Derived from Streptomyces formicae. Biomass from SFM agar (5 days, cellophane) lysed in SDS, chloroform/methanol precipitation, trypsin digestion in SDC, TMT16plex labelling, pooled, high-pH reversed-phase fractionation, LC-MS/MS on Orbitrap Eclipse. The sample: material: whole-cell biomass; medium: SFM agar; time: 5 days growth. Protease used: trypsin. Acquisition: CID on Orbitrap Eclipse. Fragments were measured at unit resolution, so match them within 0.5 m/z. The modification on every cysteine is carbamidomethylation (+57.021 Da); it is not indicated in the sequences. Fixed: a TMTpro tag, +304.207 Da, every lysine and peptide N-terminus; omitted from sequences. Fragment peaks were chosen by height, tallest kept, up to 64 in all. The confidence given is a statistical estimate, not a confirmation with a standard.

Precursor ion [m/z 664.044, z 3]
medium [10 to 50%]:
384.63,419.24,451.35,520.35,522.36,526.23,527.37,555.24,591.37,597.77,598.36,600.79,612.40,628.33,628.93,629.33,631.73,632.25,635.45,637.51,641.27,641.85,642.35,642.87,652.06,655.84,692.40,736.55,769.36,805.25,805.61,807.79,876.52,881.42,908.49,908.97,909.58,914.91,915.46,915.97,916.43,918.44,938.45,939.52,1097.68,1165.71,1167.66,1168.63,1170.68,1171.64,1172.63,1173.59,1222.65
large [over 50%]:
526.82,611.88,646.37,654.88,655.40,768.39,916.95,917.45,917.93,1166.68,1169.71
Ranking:
1. AKEDGIPPAAAADR - very strong, 99%
Molecular formula: C74[13C]14H146N20[15N]4O27
Explained intensity: 22%
Cleavages seen: 4 of 13
Source protein: Valine dehydrogenase (KY5_3884, A0A291QB91)
Neutral mass: 1989.110 Da
Annotation: b6(2+) = 611.88, b4(2+) = 526.82, y8 = 768.39, b13(2+) = 908.49, y10 = 938.45, y10 13C = 939.52, y8 13C = 769.36, b5(2+) = 555.24, b6 = 1222.65, y8(2+) = 384.63, y9 = 881.42